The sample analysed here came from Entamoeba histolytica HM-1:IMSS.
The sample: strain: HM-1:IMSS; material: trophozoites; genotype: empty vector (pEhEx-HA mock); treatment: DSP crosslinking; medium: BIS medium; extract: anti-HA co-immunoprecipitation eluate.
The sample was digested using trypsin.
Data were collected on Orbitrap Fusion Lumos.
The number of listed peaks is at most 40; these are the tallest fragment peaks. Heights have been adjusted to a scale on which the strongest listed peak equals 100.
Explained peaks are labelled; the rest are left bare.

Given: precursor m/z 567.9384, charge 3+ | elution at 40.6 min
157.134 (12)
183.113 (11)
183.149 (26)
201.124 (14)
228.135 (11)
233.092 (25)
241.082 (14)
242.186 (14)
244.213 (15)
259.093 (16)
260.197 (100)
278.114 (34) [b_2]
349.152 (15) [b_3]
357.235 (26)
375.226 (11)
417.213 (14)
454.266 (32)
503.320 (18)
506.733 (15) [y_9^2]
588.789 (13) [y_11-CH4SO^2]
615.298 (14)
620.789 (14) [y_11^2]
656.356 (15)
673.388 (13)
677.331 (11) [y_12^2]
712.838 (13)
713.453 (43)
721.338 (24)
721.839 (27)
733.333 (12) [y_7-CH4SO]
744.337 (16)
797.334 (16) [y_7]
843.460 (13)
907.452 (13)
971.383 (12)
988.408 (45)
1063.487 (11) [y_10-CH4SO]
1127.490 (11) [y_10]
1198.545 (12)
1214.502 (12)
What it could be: {"YNALLDSKDSDVSM[+15.9949]K": "probable, 90%"}
Mods: oxidation on M14
Molecular formula: C71H116N18O28S
Calculated monoisotopic mass: 1700.7927 Da
Mass error: +0.4 ppm
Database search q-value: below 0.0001
From protein: Myosin heavy chain (EHI_110180, C4LU72)
Location: 1787-1801
Neutral mass: 1700.793 Da
Residues the ladder does not order: Y1-N2, S7-K8, D9-K15